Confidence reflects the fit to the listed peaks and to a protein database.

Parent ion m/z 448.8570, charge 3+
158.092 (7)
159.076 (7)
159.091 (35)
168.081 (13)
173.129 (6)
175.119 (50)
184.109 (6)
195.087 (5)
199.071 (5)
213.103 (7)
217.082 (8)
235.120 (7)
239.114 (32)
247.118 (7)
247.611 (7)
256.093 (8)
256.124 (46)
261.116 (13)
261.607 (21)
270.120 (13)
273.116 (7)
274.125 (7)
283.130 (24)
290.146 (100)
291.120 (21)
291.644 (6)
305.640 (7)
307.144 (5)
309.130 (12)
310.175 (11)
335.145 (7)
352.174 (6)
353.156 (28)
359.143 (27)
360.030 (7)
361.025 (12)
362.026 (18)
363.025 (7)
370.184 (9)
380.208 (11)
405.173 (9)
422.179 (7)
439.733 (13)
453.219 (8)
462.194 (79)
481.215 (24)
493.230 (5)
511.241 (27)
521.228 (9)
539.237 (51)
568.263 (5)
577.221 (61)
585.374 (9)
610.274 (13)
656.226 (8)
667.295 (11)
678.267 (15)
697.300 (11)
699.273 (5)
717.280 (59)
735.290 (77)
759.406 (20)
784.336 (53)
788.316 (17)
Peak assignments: y_1 +R (175.119), y_2 +D (290.146), y_3 +D (405.173), y_4 +G (462.194), y_5 +D (577.221), y_6 +T (678.267), y_7 +G (735.290), b_2 +HT (239.114), b_3 +N (353.156), b_4 +W (539.237), b_4(2+) (270.120), b_5 +A (610.274), b_5(2+) (305.640), b_6 +G (667.295), y_1-NH3 (158.092), y_2-NH3 (273.116), y_7-H2O (717.280), y_7-H2O(2+) (359.143), y_8-H2O (788.316), b_3-H2O (335.145), b_4-H2O (521.228), b_4-H2O(2+) (261.116), b_4-NH3(2+) (261.607), a_4 (511.241), int(GT) (159.076), int(TD-H2O) (199.071), int(TD) (217.082), immonium W (159.091)
Proposed peptide: HTNWAGTDGDDR
Est. probability: 99%
Modifications: none
Elemental formula: C54H77N19O22
Backbone bonds with an ion: 10 of 11
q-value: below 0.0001
Protein: Porin (aq_1862, O67714)
Species: Aquifex aeolicus
Observed mass: 1343.549 Da

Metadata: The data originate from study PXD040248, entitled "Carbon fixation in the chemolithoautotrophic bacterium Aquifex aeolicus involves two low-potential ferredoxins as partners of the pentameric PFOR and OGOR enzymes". Sample organism: Aquifex aeolicus. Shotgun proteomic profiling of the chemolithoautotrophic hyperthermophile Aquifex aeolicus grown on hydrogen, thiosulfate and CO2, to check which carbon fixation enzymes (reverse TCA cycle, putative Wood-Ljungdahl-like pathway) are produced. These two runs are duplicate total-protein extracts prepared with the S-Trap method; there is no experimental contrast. Conditions of this sample: strain: VF5; material: cells; medium: SME mineral medium with thiosulfate under H2/CO2; time: late exponential phase; extract: total protein extract (5% SDS), S-Trap digestion. For digestion, trypsin was used. Precursors were fragmented using HCD; instrument: Q Exactive.